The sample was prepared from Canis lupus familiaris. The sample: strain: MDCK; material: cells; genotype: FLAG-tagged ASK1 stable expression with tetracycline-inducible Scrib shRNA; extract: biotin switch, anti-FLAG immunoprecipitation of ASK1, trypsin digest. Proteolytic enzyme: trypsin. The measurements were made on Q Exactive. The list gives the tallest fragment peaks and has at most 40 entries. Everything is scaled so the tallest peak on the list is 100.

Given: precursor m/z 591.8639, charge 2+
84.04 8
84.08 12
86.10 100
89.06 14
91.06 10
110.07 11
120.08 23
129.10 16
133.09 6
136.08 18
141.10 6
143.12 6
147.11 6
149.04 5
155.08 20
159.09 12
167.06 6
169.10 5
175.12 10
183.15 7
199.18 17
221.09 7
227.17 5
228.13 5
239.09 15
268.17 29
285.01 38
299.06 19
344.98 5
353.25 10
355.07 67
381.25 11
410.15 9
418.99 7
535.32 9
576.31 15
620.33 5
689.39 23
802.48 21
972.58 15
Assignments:
- 86.10: imm. L/I
- 175.12: y1
- 183.15: a2
- 268.17: b3
- 353.25: a4
- 381.25: b4
- 535.32: y11++
- 576.31: y6
- 689.39: y7
- 802.48: y8
- 972.58: y10
Putative IDs:
1) IPGIIISASGVR: confident
Molecular formula: C53H95N15O15
Monoisotopic mass: 1181.7132 Da
Mass error: +0.0 ppm
Cleavages seen: 7 of 11
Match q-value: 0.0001